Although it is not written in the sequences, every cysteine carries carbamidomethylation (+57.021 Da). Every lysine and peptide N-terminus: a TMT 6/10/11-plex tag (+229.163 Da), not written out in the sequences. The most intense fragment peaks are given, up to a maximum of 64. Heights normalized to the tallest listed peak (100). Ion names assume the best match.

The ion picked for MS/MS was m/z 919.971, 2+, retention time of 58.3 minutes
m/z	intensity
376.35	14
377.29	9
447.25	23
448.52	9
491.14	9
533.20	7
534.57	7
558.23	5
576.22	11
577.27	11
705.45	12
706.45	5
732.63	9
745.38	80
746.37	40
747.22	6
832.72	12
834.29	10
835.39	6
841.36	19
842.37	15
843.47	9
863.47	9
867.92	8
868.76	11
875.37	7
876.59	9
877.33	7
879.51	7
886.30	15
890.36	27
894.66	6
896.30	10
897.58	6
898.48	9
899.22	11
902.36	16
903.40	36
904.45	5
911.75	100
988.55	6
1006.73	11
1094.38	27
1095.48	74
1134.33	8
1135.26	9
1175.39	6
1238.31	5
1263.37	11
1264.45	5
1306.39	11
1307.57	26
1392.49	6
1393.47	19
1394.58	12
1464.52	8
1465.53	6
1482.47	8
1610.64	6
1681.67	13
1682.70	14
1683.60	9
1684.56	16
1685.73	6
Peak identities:
376.35  y1
447.25  y2
533.20  b2
558.23  y3-18
576.22  y3
705.45  y4
706.45  y4+i
745.38  b4
746.37  b4+i
834.29  y5
835.39  y5+i
876.59  b5
911.75  parent-17^2
988.55  b6-17
1094.38  y7
1134.33  b7
1263.37  b8
1264.45  b8+i
1306.39  y9
1392.49  b9
Rank 1: FRPDMEEEEAK [0.99]
Modifications: only the fixed ones
Chemical formula: C74[13C]8H129N17[15N]2O26S
Monoisotopic mass: 1837.9286 Da
Share of listed intensity explained: 42%
Cleavages seen: 8 of 10
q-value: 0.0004
From protein: Proteasome subunit beta type-7 (Psmb7, P70195)
Order not shown by the fragments: F1-R2, P3-D4

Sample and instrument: The sample material stems from Mus musculus. Proteins were proteolysed with trypsin. For these spectra the fragmentation method was CID. Fragment masses are of low resolution, good to about 0.5 m/z.